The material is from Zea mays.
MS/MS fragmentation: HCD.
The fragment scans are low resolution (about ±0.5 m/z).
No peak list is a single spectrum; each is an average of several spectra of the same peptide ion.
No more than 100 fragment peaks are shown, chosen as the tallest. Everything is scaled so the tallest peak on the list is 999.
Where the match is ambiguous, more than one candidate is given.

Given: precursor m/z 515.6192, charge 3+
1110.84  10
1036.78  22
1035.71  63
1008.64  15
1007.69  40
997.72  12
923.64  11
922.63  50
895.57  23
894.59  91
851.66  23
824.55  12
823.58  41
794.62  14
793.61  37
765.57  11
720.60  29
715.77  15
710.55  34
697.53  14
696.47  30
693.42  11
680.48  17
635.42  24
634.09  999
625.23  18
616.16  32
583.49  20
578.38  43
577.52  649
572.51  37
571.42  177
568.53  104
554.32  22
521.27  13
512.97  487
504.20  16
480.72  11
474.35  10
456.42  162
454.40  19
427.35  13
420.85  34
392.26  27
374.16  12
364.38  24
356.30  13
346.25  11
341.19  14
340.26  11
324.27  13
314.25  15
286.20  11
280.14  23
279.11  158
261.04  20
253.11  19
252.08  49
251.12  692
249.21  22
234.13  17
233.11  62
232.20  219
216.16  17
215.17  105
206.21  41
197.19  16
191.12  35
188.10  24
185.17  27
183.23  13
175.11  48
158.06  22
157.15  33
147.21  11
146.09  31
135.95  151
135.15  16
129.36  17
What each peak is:
y1: 175.11
y2: 232.20
y5: 571.42
y7^2: 420.85
y8^2: 456.42
y9^2: 512.97
y10^2: 577.52
y11^2: 634.09
b2: 279.11
b3: 392.26
y1-H2O: 157.15
y2-NH3: 215.17
y5-NH3: 554.32
y8-NH3: 894.59
y10-H2O^2: 568.53
a2: 251.12
imm Y: 135.95
y5+i: 572.51
y8-NH3+i: 895.57
Interpretation: DYLEIALRPLEGR
How sure: secure
Formula: C69H113N19O21
Calculated monoisotopic mass: 1543.8358 Da
Backbone bonds with an ion: 8 of 12